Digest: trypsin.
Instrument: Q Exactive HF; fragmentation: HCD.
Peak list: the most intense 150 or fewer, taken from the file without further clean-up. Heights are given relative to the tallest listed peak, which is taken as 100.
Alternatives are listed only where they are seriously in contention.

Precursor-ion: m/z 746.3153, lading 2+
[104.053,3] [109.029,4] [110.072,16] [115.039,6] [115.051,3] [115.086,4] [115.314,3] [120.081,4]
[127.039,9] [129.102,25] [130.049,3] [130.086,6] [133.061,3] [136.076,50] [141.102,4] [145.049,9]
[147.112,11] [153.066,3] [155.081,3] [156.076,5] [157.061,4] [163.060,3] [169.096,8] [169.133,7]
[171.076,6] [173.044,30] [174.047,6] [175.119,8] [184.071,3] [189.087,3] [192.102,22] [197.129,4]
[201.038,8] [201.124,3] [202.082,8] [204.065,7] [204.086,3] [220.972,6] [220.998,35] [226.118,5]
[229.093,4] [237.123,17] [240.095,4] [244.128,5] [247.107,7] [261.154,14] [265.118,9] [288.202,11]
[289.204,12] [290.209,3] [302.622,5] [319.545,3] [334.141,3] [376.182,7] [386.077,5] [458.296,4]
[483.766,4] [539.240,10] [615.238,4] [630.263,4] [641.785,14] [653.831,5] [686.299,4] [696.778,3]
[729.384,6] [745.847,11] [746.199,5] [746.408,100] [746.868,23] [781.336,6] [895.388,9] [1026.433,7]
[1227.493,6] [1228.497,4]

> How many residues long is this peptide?
12 residues in total.

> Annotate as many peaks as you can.
104.05	immonium M
129.10	y1-H2O
130.09	y1-NH3
136.08	immonium Y
147.11	y1
237.12	a2
244.13	y2-NH3
247.11	b2-H2O
261.15	y2
265.12	b2
334.14	b3-H2O
376.18	y3
539.24	y4
895.39	y7
1026.43	y8
1227.49	y10
1228.50	y10 M+1

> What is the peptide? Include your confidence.
YTSNMNNQYDNK
Confidence: secure, 99%
Other possibilities: nothing close